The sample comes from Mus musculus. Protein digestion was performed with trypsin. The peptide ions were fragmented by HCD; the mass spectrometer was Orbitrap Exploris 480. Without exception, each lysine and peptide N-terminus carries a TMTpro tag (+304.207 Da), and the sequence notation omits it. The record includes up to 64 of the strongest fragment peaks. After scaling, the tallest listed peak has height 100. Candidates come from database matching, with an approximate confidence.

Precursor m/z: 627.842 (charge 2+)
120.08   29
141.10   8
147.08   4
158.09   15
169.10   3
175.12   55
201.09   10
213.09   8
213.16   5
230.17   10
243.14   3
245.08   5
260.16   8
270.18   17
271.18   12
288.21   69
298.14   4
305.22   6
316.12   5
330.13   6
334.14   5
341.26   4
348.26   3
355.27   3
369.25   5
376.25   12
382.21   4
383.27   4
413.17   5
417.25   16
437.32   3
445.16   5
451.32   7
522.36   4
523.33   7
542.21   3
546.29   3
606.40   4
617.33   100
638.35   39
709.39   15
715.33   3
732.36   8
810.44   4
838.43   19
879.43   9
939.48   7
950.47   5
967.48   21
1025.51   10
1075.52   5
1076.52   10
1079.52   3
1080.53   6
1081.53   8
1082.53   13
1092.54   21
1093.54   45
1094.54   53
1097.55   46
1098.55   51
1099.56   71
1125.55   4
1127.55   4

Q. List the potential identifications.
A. AFDAEELR [almost certain, 99%]

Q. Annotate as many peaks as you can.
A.
120.08: imm. F
158.09: y1-NH3
175.12: y1
201.09: internal-AE
243.14: internal-EL
271.18: y2-NH3
288.21: y2
305.22: whole tag
316.12: internal-DAE
330.13: internal-AEE
334.14: internal-FDA
348.26: a1
376.25: b1
417.25: y3
445.16: internal-DAEE
523.33: b2
546.29: y4
617.33: y5
638.35: b3
709.39: b4
715.33: y6-NH3
732.36: y6
810.44: a5
838.43: b5
879.43: y7
939.48: a6
967.48: b6

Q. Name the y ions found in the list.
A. y1, y2, y3, y4, y5, y6 and y7.

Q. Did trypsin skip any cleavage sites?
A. Count: 0.

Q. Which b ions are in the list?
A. b1, b2, b3, b4, b5 and b6.

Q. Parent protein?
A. Beta-1,4 N-acetylgalactosaminyltransferase 1 (B4galnt1, Q09200), residues 105 to 112.